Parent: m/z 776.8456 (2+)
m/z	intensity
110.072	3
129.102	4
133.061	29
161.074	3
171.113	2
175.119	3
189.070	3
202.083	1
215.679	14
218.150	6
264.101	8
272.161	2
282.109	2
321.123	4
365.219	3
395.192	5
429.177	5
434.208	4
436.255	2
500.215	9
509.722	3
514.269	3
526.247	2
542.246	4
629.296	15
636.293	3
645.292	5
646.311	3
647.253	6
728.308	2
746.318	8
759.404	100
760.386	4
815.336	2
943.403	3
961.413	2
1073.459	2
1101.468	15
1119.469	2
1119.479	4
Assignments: 133.061 [y1], 264.101 [y2], 321.123 [y3], 434.208 [y4], 647.253 [b5], 746.318 [b6], 961.413 [b8], 509.722 [b9++], 1119.479 [b10], 645.292 [b12++], 728.308 [b6-H2O], 815.336 [b7-H2O], 943.403 [b8-H2O], 1101.468 [b10-H2O], 636.293 [b12-H2O++], 272.161 [GTL internal], 110.072 [immonium H]
Potential peptides:
1. EQHHDVSQGTLGMN: 99%
Theoretical neutral mass: 1551.6736 Da | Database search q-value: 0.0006 | Organism: Brachypodium distachyon | Measured neutral mass: 1551.677 Da | Cleavage: one end was not made by the enzyme

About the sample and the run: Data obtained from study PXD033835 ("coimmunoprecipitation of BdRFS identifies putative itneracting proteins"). Origin (species): Brachypodium distachyon. The sample: material: leaf; health: healthy; extract: co-immunoprecipitation eluate, in-gel trypsin digest. Proteins were digested with trypsin. Mass spectrometer: Q Exactive HF. Where isotope peaks gave a fragment's charge, it was converted to its singly charged m/z.